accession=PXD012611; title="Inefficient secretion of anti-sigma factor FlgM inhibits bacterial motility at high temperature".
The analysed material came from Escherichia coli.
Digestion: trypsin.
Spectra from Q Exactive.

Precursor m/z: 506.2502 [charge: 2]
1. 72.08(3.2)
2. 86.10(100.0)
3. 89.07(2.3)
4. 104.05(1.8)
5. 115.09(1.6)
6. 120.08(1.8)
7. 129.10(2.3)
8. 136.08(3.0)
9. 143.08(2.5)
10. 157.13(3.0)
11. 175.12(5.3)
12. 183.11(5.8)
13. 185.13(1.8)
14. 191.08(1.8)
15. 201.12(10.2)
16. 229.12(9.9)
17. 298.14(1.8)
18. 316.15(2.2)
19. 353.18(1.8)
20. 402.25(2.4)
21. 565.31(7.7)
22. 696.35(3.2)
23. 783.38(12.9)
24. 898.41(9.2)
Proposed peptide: IDSMYNLR (99%)
Elemental formula: C43H70N12O14S
Theoretical neutral mass: 1010.4855 Da
Share of listed intensity explained: 86%
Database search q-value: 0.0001
Source protein: HTH-type transcriptional regulator KdgR (kdgR, P76268)
Protein positions: 124-131
Precursor neutral mass: 1010.486 Da
Assigned peaks: 86.10: Imm-L/I, 104.05: Imm-M, 136.08: Imm-Y, 175.12: y1, 201.12: a2, 229.12: b2, 298.14: b3-H2O, 316.15: b3, 402.25: y3, 565.31: y4, 696.35: y5, 783.38: y6, 898.41: y7